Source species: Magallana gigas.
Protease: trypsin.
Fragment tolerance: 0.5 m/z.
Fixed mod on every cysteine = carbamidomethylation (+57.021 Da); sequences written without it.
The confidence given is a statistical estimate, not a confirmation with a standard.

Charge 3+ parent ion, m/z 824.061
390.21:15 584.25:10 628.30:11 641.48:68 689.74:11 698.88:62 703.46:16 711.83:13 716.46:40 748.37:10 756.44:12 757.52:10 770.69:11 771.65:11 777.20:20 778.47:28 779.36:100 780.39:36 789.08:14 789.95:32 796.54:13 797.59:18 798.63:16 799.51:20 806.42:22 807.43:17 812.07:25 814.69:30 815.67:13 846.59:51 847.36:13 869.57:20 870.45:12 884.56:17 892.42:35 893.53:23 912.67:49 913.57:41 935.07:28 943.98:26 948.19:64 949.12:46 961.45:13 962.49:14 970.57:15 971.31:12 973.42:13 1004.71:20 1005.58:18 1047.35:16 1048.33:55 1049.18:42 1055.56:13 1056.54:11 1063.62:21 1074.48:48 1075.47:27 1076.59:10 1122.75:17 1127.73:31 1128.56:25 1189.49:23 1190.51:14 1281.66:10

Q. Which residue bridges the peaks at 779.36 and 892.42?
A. Taking the difference yields 113.06, in agreement with leucine or isoleucine (L/I), residue mass 113.08.

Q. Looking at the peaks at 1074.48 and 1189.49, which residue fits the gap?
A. Observed 115.01, residue mass 115.03, matched to aspartate (D).

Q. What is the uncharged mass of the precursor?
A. By the relation M = (m/z − 1.00728) × 3, M is 2469.161 Da.

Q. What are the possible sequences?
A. NVQELTEFIDPEYLPEEYGGK
Chance of being right: 0.99

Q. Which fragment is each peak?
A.
779.36 → y7
641.48 → y11++
698.88 → y12++
846.59 → b14++
1074.48 → b9
780.39 → y7 M+1
892.42 → y8
789.95 → b13++
935.07 → y16-H2O++
1075.47 → b9 M+1
943.98 → y16++
1189.49 → b10
884.56 → y15-H2O++
390.21 → y7++
1190.51 → b10 M+1
961.45 → b8
1055.56 → y9
584.25 → b5
1281.66 → y11

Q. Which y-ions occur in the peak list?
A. y7, y8, y9, y11, y12 and y16.